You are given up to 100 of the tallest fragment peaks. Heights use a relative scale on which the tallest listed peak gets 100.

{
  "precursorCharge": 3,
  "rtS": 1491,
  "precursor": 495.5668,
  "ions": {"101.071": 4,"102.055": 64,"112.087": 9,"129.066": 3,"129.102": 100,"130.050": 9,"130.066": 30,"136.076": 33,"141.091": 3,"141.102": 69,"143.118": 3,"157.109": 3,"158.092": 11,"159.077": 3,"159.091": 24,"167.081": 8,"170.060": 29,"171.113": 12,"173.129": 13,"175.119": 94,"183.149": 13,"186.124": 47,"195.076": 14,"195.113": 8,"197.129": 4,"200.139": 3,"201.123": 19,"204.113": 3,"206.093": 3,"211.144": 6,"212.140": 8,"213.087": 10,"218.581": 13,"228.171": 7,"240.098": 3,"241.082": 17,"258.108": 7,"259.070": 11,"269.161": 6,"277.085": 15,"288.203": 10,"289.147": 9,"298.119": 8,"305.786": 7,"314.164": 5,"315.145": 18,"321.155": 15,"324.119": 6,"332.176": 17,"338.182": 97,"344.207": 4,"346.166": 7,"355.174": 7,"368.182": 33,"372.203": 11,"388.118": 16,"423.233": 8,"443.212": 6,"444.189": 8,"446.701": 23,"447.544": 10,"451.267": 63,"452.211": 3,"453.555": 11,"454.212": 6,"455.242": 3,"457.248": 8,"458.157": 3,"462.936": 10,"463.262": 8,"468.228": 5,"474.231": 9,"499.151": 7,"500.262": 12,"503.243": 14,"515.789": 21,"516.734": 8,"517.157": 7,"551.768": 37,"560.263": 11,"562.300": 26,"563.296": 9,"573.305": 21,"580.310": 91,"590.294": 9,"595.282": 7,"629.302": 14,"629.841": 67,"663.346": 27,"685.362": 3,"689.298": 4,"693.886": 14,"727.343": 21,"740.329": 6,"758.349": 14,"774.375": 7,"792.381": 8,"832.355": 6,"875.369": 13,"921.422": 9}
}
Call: [Carbamidomethyl]-KWQEEM[Oxidation]ELYR
Confidence in the match: 60%
Alternative assignments: K[Carbamidomethyl]WQEEM[Oxidation]ELYR 25%
Too few site-determining ions to place the modification firmly.
Neutral mass: 1483.679 Da
Fragment ions, assuming the first: 338.182 = y2+ | 175.119 = y1+ | 580.310 = y4+ | 102.055 = E immonium | 451.267 = y3+ | 186.124 = b1+ | 136.076 = Y immonium | 663.346 = y5-CH4SO+ | 562.300 = y4-H2O+ | 159.091 = W immonium | 727.343 = y5+ | 321.155 = y2-NH3+ | 629.302 = b4+ | 758.349 = b5+ | 500.262 = b3+ | 372.203 = b2+ | 158.092 = y1-NH3+ | 112.087 = R-NH3 immonium | 474.231 = p-CH4SO+++ | 444.189 = b6-H2O++ | 355.174 = b2-NH3+ | 101.071 = Q immonium | 344.207 = a2+ | 157.109 = y1-H2O+

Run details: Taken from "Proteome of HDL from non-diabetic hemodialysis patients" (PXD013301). Taxonomy: Homo sapiens. Conditions of this sample: material: HDL from plasma; clinical group: healthy control (potential kidney donor). The proteins had been digested by trypsin. Measurements were performed with Q Exactive as the instrument.